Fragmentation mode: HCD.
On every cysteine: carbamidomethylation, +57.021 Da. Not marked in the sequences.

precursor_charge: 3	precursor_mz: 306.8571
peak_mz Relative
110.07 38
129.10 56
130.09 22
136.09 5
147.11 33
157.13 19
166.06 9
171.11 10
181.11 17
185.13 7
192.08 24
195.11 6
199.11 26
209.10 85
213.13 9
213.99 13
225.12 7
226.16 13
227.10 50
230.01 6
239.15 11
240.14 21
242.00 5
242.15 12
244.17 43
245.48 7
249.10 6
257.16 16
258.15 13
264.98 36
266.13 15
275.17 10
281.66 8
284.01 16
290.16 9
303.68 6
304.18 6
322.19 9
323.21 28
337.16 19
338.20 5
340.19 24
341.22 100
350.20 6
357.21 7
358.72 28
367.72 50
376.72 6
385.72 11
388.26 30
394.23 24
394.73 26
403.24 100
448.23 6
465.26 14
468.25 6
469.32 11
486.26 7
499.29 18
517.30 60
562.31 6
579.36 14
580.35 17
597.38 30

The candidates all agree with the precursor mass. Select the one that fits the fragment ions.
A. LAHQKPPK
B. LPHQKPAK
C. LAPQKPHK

Chosen: A (LAHQKPPK).

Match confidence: high, 99%
Labelled peaks:
y1 147.11
y2 244.17
y3 341.22
y3++ 171.11
y4 469.32
y5 597.38
y6++ 367.72
y6+++ 245.48
y7++ 403.24
b2 185.13
b3 322.19
b6++ 338.20
y1-H2O 129.10
y1-NH3 130.09
y2-H2O 226.16
y3-H2O 323.21
y5-NH3 580.35
y7-NH3++ 394.73
b3-H2O 304.18
a2 157.13
internal-AHQ 337.16
internal-AHQK 465.26
immonium H 110.07